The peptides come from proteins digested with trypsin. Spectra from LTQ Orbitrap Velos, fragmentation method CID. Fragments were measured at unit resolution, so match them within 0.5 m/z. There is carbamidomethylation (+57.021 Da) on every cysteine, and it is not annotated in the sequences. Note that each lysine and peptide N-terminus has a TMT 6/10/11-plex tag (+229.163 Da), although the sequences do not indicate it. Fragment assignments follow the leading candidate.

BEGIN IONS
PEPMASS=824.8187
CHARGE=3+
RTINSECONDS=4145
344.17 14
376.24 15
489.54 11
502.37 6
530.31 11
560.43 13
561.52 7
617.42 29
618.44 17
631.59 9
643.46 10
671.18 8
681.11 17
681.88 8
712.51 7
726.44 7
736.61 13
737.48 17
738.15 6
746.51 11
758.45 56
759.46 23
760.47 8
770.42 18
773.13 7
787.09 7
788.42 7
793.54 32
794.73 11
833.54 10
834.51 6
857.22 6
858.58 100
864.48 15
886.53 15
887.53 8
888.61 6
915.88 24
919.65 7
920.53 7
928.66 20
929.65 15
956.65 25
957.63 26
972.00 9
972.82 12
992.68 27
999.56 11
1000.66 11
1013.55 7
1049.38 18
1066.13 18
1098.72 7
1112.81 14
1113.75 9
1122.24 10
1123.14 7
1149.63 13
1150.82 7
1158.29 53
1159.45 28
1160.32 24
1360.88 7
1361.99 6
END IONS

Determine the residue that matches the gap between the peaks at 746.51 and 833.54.
It works out to 87.03, which fits serine (S) (residue mass 87.03).

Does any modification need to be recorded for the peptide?
No modifications to list.

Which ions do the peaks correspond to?
376.24 y1 +K, 560.43 y3 +PS, 617.42 y4 +G, 746.51 y5 +E, 833.54 y6 +S, 1360.88 y9 +GLK, 681.11 y9++, 737.48 y10++ +I, 793.54 y11++ +I, 915.88 y14++ +DGA, 972.00 y15++ +L, 344.17 b1 +N, 530.31 b2 +W, 643.46 b3 +L, 758.45 b4 +D, 886.53 b6 +GA, 999.56 b7 +I, 1112.81 b8 +I, 864.48 b12++, 928.66 b13++ +E, 1049.38 b16++ +GPS, 919.65 b13-H2O++, 502.37 a2, 759.46 b4 isotope, 834.51 y6 isotope, 887.53 b6 isotope, 1113.75 b8 isotope, 1361.99 y9 isotope

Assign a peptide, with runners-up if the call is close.
NWLDGAIIGLKSEGPSK
Match confidence: 99%